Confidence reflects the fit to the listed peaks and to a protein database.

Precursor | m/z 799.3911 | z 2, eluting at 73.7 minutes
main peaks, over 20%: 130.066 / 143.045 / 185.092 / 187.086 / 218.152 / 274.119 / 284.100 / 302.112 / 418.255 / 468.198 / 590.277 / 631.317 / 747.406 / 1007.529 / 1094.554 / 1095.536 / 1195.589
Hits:
1) DWTTSPYSLESLAK, probability 90%
Modifications: none
Elemental formula: C72H108N16O25
Precursor error: +0.3 ppm
Protein: Tributyrin esterase (estA, A0A0H2ZPC1)
Protein positions: 174-187
Matched peaks: internal SP at 185.092, y2 at 218.152, a2 at 274.119, b2-H2O at 284.100, b2 at 302.112, y9 at 1007.529, y10 at 1094.554

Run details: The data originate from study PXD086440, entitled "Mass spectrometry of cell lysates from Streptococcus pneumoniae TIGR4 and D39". Species listed for the study: Streptococcus pneumoniae TIGR4 and Streptococcus pneumoniae D39. For digestion, trypsin was used. Measurements were performed with Q Exactive HF as the instrument.